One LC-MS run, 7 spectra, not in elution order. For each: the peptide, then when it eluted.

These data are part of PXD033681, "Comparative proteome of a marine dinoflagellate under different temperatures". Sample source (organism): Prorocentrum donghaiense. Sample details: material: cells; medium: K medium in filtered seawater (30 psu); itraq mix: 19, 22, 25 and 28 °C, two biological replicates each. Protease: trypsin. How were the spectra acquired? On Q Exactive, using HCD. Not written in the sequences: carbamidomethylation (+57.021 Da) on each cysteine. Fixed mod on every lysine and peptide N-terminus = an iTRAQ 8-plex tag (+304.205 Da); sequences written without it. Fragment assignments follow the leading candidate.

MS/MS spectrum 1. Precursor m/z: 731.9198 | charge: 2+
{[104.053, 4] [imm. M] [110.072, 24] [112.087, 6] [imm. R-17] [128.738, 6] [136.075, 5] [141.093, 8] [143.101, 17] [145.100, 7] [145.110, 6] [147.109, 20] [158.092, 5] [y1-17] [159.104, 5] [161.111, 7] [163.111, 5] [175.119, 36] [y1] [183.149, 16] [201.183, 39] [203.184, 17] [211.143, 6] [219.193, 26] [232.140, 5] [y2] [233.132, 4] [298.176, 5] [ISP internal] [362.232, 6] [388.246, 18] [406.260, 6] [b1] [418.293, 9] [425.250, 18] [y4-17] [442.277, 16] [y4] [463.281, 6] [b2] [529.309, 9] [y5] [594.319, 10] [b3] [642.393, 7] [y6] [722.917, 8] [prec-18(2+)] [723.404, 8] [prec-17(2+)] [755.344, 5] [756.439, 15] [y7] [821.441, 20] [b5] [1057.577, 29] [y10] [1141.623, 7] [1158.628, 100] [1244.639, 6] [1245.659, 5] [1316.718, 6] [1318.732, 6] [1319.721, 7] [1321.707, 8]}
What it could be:
#1 TGMINISPIGR | 99%
RT (min): 43.0

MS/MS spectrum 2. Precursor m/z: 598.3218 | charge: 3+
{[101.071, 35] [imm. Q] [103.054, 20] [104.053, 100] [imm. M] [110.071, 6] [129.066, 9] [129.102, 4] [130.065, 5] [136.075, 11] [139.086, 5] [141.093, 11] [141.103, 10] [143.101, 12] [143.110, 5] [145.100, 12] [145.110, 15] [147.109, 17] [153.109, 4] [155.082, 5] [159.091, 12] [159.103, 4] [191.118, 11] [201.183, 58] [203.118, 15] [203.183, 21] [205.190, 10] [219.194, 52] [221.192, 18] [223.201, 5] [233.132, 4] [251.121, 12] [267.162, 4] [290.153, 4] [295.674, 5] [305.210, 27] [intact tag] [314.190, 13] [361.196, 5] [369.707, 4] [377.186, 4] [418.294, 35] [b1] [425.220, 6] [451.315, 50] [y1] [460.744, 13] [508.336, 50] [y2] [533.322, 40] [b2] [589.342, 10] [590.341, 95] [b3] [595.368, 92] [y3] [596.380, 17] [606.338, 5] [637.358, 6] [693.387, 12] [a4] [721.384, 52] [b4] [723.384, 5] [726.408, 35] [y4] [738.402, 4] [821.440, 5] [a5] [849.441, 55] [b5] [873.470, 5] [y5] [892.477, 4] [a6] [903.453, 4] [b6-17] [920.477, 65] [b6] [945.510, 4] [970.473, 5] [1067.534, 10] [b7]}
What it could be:
#1 LDGMQAFMSGK | 99%
RT (min): 53.8

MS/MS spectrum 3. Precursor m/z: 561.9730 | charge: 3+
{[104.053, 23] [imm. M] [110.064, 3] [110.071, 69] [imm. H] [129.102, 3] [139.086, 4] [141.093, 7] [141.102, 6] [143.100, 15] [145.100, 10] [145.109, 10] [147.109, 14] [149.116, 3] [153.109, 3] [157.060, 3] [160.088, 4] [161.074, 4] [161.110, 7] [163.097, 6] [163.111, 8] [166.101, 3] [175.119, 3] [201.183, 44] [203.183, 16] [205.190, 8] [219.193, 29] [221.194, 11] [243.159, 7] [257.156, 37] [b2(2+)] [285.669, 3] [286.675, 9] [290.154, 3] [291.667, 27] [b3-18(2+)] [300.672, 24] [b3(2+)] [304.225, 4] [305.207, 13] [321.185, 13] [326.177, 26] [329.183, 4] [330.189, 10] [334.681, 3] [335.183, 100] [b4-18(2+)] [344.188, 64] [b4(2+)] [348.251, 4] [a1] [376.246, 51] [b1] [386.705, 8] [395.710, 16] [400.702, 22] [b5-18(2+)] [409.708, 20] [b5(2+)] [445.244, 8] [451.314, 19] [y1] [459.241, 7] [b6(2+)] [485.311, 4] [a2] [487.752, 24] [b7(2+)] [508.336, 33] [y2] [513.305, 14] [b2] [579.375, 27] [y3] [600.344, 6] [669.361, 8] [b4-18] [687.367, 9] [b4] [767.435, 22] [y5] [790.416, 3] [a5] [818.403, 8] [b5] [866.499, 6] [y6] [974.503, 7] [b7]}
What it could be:
#1 AHSSMVGMAGK | 99%
RT (min): 14.7

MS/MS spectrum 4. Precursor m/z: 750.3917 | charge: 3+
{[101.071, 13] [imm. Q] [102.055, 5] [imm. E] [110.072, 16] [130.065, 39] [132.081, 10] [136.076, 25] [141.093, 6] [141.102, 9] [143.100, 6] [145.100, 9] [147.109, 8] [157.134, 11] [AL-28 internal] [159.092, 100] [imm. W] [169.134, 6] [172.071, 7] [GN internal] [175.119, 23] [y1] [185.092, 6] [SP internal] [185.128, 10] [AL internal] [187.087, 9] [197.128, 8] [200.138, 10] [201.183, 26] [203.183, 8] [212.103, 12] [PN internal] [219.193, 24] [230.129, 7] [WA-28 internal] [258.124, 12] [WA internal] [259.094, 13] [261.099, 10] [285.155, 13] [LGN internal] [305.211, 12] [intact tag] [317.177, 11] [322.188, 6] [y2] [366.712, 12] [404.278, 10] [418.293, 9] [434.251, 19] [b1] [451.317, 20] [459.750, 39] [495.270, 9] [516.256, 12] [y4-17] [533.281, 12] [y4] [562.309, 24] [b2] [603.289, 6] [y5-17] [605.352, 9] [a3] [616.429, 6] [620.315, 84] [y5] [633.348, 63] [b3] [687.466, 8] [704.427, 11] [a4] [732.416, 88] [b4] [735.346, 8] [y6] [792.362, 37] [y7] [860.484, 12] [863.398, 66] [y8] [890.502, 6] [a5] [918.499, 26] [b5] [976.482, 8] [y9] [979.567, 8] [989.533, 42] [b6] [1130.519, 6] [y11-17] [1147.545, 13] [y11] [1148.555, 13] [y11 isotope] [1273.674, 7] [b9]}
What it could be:
#1 EQAVWALGNIAGDSPNFR | 99%
RT (min): 56.2

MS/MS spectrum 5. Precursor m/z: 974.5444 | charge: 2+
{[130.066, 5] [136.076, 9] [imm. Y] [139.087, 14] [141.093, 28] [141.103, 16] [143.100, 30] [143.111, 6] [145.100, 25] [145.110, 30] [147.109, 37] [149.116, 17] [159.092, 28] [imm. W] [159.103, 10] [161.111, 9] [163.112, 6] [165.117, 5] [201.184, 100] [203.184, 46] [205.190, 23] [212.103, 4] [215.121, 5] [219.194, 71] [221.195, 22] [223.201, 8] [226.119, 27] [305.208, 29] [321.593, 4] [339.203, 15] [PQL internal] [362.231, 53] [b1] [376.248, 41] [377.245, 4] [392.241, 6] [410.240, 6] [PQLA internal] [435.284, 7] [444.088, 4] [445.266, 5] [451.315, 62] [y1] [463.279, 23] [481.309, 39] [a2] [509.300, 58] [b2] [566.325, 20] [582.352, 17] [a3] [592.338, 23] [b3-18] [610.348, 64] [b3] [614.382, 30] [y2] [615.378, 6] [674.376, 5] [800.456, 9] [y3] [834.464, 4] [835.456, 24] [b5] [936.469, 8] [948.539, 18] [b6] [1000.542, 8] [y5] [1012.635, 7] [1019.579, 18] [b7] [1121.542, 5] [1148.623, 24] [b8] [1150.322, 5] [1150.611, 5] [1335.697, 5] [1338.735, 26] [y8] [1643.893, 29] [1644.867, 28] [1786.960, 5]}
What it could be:
#1 GFTPQLAEWYK | 99%
RT (min): 53.5

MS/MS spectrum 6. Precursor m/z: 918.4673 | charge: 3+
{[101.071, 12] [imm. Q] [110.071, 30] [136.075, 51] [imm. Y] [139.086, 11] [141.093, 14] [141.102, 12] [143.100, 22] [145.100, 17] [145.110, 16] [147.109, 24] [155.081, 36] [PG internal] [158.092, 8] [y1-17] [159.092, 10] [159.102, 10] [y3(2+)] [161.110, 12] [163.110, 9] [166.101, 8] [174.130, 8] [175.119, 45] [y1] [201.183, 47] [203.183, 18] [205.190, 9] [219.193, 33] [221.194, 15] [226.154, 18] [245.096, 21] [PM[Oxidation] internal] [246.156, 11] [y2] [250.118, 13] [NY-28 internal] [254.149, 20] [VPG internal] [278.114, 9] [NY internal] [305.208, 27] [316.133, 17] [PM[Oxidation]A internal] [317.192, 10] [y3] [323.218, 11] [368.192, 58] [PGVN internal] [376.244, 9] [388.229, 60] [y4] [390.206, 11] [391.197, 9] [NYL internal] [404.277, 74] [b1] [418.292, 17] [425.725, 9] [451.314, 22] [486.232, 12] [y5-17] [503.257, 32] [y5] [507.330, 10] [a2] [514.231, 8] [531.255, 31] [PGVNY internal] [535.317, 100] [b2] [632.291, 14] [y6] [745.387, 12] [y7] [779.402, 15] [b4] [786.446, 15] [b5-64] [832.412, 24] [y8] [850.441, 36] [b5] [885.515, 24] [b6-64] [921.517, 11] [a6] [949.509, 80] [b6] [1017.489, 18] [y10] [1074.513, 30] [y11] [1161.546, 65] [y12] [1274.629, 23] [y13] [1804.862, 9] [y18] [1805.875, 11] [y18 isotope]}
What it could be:
#1 VMPM[Oxidation]AVPGVNYLSGGQSLEDAAAR | 98%
RT (min): 54.4

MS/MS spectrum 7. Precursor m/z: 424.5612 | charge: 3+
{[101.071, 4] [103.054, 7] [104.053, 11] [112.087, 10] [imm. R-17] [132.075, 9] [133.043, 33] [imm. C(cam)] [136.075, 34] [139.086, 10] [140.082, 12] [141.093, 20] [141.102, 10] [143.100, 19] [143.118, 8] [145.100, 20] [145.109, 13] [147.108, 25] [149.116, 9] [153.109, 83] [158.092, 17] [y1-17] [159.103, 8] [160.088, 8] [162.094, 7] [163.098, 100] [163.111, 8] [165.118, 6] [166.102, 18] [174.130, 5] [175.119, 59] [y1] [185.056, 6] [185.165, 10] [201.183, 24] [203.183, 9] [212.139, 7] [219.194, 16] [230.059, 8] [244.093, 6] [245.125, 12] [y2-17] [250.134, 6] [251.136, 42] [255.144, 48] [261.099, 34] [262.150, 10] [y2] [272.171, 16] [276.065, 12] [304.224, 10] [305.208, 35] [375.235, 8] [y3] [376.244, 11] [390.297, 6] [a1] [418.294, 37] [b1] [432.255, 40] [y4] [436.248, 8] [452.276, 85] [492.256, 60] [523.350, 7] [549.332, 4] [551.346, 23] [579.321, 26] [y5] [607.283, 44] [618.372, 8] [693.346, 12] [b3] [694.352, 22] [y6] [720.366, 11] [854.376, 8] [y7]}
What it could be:
#1 ICDFGLSR | 99%
RT (min): 40.4